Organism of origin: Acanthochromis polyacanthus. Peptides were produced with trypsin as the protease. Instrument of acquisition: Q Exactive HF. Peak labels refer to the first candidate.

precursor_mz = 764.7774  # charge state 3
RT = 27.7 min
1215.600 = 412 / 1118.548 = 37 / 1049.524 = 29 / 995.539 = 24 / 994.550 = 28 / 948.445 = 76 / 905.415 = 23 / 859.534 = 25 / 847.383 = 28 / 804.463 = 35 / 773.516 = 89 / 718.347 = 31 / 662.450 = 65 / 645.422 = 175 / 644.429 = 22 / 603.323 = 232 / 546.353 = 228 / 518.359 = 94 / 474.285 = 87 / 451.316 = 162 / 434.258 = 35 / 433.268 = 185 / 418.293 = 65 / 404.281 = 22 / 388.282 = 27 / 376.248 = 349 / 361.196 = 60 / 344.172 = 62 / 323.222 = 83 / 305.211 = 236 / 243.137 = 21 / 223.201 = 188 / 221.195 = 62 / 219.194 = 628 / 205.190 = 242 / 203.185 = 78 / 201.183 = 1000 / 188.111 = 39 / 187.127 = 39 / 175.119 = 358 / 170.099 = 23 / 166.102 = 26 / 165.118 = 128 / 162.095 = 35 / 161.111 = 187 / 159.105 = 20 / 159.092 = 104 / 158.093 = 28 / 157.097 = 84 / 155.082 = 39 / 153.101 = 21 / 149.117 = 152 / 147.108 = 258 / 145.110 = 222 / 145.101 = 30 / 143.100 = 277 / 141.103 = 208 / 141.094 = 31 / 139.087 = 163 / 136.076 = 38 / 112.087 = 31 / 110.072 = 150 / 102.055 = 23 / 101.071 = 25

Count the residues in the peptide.
15 residues long.

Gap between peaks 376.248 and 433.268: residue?
Between the peaks lies a gap of 57.020, matching glycine (G), for which the residue mass is 57.021.

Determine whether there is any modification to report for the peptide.
Yes; an iTRAQ 8-plex tag on the N-terminus and an iTRAQ 8-plex tag on K5.

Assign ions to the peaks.
y1 +R 175.12, y2 +W 361.20, y3 +L 474.29, y4 +E 603.32, y5 +D 718.35, y6 +E 847.38, y7 +T 948.45, y9 +GL 1118.55, y10 +P 1215.60, b1 +[iTRAQ8plex]-A 376.25, b2 +G 433.27, b3 +I 546.35, b4 +V 645.42, y1-NH3 158.09, y2-NH3 344.17, a3 518.36, imm E 102.06, imm R-NH3 112.09, imm W 159.09, whole tag 305.21

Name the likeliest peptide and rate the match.
1) [iTRAQ8plex]-AGIVK[iTRAQ8plex]PGLTEDELWR | 0.99

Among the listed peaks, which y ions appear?
y1, y2, y3, y4, y5, y6, y7, y9 and y10.